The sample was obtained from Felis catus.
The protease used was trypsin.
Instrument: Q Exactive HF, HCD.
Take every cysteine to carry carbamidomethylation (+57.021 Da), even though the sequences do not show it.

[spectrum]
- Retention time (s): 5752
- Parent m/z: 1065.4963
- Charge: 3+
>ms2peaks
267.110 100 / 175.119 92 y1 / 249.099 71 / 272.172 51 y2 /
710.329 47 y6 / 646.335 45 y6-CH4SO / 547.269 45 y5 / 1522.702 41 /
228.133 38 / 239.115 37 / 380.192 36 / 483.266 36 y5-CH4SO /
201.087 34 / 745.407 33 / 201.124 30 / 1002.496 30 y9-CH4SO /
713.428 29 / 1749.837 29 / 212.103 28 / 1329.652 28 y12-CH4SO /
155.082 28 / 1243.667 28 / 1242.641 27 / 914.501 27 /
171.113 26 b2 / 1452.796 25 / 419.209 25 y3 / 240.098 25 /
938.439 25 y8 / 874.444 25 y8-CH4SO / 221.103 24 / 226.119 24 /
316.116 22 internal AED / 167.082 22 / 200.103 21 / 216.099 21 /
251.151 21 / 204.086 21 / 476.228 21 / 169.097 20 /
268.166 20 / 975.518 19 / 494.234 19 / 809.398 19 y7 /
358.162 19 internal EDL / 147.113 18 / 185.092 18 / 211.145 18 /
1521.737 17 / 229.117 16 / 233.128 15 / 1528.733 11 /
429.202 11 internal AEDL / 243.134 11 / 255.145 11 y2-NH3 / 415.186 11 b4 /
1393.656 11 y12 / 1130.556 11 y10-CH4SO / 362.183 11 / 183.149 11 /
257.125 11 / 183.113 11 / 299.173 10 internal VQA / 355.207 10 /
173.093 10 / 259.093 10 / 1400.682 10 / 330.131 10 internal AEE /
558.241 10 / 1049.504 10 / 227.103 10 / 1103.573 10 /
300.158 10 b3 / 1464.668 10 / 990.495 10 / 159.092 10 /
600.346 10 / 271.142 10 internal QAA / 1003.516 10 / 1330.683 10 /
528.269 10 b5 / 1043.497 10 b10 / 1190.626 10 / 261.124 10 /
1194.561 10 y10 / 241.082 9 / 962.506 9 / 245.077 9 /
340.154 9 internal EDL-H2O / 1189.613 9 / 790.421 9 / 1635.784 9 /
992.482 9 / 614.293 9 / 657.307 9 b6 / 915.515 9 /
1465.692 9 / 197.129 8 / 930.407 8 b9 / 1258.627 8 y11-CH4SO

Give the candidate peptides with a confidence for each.
VAEDLESEGLMAEEVQAAQQQEVYGAM[Oxidation]PR 0.99

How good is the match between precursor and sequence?
Theoretical m/z = 1065.4921, thus error = +4.0 ppm.

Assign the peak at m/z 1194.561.
The annotation at m/z 1194.561 is y10, which stands for the last 10 residues (QQEVYGAMPR), charge 1+.

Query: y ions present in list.
y1, y2, y3, y5, y6, y7, y8, y10 and y12.

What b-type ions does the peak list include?
b2, b3, b4, b5, b6, b9 and b10.